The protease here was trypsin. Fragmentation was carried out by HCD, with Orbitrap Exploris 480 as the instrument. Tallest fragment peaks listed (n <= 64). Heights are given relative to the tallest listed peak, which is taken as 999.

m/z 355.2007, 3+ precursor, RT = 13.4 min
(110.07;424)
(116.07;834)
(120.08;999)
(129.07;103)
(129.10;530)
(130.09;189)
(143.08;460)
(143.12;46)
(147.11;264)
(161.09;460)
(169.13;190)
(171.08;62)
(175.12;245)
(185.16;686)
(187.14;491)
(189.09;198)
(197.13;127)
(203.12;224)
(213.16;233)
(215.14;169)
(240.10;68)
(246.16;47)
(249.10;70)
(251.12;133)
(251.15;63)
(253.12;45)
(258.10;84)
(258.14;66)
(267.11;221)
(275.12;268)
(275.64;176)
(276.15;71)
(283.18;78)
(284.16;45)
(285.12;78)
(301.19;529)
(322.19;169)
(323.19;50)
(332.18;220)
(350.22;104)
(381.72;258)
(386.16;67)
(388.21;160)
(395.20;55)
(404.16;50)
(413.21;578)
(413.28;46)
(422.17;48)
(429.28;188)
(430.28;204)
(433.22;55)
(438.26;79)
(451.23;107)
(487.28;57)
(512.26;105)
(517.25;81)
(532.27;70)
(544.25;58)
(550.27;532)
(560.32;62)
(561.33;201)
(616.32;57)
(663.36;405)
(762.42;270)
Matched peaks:
- y1+, 147.11
- y2+, 276.15
- y3+, 413.21
- y4+, 550.27
- y4++, 275.64
- y5+, 663.36
- y5++, 332.18
- y6+, 762.42
- y6++, 381.72
- y7++, 438.26
- b2+, 189.09
- y1-H2O+, 129.10
- y1-NH3+, 130.09
- y2-H2O+, 258.14
- y3-H2O+, 395.20
- b2-H2O+, 171.08
- b3-H2O+, 284.16
- a2+, 161.09
- VIH internal, 350.22
- HHE-H2O internal, 386.16
- IHH internal, 388.21
- HHE internal, 404.16
- VIHH internal, 487.28
- IHHE internal, 517.25
- imm H, 110.07
Best match: STLVIHHEK, secure, 99%
Theoretical neutral mass: 1062.5822 Da
Precursor error: -1.8 ppm
Bond coverage: 7 of 8
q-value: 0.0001
Neutral mass: 1062.580 Da